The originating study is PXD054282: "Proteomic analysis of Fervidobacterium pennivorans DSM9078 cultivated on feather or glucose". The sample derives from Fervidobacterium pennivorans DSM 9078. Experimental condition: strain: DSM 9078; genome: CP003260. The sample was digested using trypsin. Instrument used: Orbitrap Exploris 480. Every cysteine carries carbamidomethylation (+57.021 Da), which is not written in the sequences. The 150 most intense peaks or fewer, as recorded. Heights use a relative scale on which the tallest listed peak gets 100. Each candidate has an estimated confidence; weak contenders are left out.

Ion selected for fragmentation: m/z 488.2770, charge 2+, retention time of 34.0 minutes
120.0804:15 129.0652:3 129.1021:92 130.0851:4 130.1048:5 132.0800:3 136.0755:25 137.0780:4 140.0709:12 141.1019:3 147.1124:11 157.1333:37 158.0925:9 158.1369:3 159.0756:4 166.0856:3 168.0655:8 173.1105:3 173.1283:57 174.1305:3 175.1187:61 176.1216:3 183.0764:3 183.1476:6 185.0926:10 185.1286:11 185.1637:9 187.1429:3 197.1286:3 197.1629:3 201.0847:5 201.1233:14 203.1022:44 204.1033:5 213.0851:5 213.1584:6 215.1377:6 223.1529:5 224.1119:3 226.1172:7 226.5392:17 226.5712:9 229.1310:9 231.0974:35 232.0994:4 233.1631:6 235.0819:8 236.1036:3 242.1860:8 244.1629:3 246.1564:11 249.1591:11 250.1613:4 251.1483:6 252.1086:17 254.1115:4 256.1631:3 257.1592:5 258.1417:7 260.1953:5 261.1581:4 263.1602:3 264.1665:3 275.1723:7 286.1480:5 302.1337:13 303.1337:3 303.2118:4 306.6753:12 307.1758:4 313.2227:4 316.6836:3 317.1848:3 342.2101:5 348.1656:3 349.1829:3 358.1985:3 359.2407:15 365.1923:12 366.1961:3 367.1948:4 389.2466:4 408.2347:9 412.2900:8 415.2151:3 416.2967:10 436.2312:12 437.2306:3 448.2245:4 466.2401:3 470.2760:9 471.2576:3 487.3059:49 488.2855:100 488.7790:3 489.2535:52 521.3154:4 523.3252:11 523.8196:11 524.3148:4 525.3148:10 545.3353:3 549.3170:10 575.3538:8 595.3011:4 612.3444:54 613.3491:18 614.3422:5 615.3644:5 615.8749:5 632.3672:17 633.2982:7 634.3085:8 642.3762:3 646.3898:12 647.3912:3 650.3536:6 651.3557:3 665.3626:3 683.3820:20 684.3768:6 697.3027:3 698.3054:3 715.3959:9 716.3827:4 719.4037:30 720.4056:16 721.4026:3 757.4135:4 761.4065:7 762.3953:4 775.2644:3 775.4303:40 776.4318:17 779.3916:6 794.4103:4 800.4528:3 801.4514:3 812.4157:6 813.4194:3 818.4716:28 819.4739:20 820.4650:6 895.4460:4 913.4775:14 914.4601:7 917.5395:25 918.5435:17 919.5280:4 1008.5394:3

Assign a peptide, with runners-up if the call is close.
TVEASVTLR
P(correct): 95%

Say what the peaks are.
158.0925: y1-NH3, 173.1283: a2, 174.1305: a2 isotope, 175.1187: y1, 176.1216: y1 isotope, 201.1233: b2, 389.2466: y3, 575.3538: y5, 646.3898: y6, 647.3912: y6 isotope, 757.4135: y7-H2O, 775.4303: y7, 776.4318: y7 isotope
Likely interfering peptide: TEAIKVVSSELKR, charge 3, m/z 487.29; its peaks: 231.0974: b2, 302.1337: b3, 303.2118: y2, 415.2151: b4, 416.2967: y3, 719.4037: y6, 818.4716: y7, 917.5395: y8